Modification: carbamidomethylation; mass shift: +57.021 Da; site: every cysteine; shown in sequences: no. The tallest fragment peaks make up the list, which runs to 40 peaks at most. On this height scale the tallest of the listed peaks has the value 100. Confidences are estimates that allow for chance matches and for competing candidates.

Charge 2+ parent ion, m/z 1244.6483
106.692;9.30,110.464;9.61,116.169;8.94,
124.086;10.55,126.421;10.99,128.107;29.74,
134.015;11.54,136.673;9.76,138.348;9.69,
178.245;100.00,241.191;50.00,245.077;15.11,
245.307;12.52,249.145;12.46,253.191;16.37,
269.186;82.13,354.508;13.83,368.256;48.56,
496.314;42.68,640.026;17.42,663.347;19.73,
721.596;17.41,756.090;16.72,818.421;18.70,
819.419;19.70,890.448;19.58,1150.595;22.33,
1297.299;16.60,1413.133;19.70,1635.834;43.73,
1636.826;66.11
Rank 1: (+42.01)-IIVAGLEDPGPAYFIASEEEVVK
How sure: 40%
Observed mass: 2487.282 Da
Explained peaks:
128.107 a1
241.191 a2
245.077 int. ED
269.186 b2
368.256 b3
496.314 b5
663.347 int. PAYFIA
818.421 y15²⁺
819.419 y7
890.448 y8
1150.595 y10
1635.834 y15
1636.826 y15 iso1

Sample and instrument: Taxon: Prevotella intermedia ATCC 25611 = DSM 20706. The sample: strain: ATCC 25611. The digesting enzyme was trypsin. Mass spectrometer used: Orbitrap Fusion Lumos.